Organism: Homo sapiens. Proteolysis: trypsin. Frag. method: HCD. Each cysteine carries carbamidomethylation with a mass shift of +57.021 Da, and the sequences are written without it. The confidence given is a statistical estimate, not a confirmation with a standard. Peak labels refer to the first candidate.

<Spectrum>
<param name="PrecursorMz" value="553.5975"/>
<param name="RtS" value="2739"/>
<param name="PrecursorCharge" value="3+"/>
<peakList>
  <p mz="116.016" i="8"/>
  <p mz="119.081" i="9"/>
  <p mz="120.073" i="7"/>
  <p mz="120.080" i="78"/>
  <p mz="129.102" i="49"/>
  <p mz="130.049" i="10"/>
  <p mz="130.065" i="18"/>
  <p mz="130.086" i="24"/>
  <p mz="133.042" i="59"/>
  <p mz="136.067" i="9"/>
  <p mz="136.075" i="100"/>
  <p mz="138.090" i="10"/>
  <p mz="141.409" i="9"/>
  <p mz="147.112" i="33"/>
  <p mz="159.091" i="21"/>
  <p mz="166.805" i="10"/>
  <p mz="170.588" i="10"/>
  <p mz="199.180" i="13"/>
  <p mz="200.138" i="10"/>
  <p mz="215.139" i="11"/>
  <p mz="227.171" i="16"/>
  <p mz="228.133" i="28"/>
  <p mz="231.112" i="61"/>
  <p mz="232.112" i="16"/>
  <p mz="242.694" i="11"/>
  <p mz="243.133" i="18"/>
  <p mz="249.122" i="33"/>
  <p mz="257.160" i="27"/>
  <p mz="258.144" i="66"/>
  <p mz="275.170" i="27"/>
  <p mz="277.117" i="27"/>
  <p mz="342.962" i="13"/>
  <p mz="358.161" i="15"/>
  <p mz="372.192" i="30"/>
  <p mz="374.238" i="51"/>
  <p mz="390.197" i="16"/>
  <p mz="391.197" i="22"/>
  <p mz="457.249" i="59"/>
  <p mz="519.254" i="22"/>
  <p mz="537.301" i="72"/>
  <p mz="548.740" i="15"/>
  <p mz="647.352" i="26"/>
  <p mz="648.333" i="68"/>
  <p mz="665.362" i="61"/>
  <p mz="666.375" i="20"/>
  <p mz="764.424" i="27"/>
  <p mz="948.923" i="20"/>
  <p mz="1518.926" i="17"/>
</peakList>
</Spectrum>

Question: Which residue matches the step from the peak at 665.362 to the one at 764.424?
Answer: The peaks are 99.062 apart, matching valine (V) with residue mass 99.068.

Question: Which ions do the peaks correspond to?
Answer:
m/z 120.08: imm(F)
m/z 129.10: y1-H2O
m/z 130.09: y1-NH3
m/z 133.04: imm(C(cam))
m/z 136.08: imm(Y)
m/z 138.09: y2^2
m/z 147.11: y1
m/z 200.14: internal VQ-CO
m/z 215.14: internal LE-CO
m/z 228.13: internal VQ
m/z 243.13: internal LE
m/z 249.12: a2
m/z 257.16: y2-H2O
m/z 258.14: y2-NH3
m/z 275.17: y2
m/z 277.12: b2
m/z 358.16: internal LED
m/z 372.19: b3-H2O
m/z 374.24: y3
m/z 390.20: b3
m/z 391.20: internal VQY
m/z 519.25: internal QYVQ
m/z 537.30: y4
m/z 648.33: y5-NH3
m/z 665.36: y5
m/z 764.42: y6

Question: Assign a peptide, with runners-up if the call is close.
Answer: EFLEDTCVQYVQK
How sure: 99%